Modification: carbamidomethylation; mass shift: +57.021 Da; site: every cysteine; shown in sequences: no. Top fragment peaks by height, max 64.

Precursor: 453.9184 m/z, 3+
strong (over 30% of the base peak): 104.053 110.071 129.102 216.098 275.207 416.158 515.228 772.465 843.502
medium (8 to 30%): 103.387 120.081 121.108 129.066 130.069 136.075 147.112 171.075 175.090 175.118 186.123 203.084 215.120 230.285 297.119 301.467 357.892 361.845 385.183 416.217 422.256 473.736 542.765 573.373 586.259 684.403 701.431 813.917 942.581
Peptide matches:
#1 MATNVAAQNAIKK (prob. 99%)
Mass error: -0.5 ppm
Intensity explained: 49%
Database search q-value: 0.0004
Interpreted peaks: 147.112 [y1], 275.207 [y2], 573.373 [y5], 701.431 [y6], 772.465 [y7], 843.502 [y8], 422.256 [y8^2], 942.581 [y9], 203.084 [b2], 129.102 [y1-18], 684.403 [y6-17], 175.090 [a2], 385.183 [internal-AAQN], 104.053 [immonium M]

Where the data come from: Source species: Sus scrofa domesticus. Proteolytic enzyme: trypsin. Setup: Q Exactive HF, HCD.